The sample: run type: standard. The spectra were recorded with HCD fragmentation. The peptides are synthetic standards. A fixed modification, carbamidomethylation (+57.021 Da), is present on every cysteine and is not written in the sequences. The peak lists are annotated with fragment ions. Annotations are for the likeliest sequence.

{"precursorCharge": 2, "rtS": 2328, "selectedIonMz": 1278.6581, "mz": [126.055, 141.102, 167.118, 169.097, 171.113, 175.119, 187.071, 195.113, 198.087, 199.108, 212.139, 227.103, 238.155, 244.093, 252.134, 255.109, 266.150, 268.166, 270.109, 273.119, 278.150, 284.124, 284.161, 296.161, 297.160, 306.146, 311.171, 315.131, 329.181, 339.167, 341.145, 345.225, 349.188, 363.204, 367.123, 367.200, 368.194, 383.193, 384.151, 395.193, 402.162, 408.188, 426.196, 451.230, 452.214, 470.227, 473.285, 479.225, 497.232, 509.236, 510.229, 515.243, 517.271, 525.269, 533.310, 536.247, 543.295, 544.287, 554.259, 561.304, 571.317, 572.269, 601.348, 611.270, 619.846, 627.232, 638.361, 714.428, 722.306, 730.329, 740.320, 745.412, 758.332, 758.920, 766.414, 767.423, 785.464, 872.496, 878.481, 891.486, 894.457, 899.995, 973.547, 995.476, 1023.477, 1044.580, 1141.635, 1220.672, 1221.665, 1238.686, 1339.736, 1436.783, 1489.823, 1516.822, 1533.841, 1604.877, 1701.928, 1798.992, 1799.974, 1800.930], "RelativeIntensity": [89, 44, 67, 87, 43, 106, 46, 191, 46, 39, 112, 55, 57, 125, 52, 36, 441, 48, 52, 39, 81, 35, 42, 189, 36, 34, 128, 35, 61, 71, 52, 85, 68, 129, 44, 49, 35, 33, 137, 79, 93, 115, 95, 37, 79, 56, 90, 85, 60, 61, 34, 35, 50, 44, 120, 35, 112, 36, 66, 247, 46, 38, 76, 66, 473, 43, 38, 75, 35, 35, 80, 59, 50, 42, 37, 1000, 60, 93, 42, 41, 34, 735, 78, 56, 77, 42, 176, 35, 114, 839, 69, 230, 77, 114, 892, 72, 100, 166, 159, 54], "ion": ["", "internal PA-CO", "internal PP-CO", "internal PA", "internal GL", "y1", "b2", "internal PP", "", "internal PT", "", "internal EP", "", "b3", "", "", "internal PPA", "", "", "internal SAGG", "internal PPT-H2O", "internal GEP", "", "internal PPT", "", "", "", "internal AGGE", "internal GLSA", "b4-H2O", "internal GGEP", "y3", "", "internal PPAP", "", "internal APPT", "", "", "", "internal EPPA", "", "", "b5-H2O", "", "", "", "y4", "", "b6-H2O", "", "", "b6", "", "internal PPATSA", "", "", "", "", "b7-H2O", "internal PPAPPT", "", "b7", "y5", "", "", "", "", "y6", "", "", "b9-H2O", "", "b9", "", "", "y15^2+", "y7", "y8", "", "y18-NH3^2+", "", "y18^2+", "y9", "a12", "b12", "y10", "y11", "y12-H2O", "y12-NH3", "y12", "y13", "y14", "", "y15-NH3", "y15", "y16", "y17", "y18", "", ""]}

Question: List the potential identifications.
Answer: EGGLSAGGEPPAPPTPPATSALQQGLR
Est. probability: 99%
Could also be: n/a

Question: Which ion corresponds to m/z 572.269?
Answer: The identity of the m/z 572.269 peak is b7: the first 7 residues (EGGLSAG), charge 1+.